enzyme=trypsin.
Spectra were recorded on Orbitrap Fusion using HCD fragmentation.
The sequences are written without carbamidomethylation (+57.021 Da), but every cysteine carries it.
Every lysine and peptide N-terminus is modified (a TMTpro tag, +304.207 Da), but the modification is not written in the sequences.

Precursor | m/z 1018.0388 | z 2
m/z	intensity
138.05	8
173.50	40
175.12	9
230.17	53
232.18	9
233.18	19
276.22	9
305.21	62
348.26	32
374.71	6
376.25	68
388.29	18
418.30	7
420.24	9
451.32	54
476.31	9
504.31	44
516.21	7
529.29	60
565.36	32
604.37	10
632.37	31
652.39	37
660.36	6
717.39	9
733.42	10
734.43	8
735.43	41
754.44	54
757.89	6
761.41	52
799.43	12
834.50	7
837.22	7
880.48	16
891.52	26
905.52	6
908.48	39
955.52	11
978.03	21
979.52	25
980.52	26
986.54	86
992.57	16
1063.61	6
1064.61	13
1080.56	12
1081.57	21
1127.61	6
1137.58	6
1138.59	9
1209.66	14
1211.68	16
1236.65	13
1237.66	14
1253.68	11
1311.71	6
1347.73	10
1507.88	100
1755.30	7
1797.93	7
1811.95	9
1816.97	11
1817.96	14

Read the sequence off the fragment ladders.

The precursor at m/z 1018.0388 with charge 2+ has a neutral mass of 2034.063 Da.

Take water plus a proton (19.018) as the start and read the y series from the C-terminus:
y1 451.32: +432.30 = K(+304.21)
y2 565.36: +114.04 = N
y3 652.39: +87.03 = S
y4 799.43: +147.04 = M(+15.99)
y ion 955.52: +156.09 = a mass that would fit R, or G + V
y ion 1127.61: +172.09 = a mass that would fit A + T
Between the last y ion and the whole peptide (MH+): 907.46 = a gap (residues unknown)

Series: b; read from: N-terminus; start: a proton (1.007):
b1 376.25: +375.24 = A with the terminal +304.21
b2 504.31: +128.06 = Q
b3 632.37: +128.06 = Q
b4 761.41: +129.04 = E
b5 908.48: +147.07 = F
b6 979.52: +71.04 = A
b7 1080.56: +101.04 = T
b8 1137.58: +57.02 = G
b9 1236.65: +99.07 = V

The matched peptide reads AQQEFATGVM(ox)SNK and has a calculated mass of 2034.070 Da.

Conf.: 99%
Assigned peaks: 305.21 intact tag, 348.26 a1, 376.25 b1, 451.32 y1, 476.31 a2, 504.31 b2, 565.36 y2, 604.37 a3, 632.37 b3, 652.39 y3, 733.42 a4, 735.43 y4-CH4SO, 761.41 b4, 799.43 y4, 834.50 y5-CH4SO, 880.48 y5-H2O, 891.52 y6-CH4SO, 908.48 b5, 955.52 y6, 979.52 b6, 980.52 b6 13C, 992.57 y7-CH4SO, 1063.61 y8-CH4SO, 1080.56 b7, 1127.61 y8, 1137.58 b8, 1236.65 b9, 1237.66 b9 13C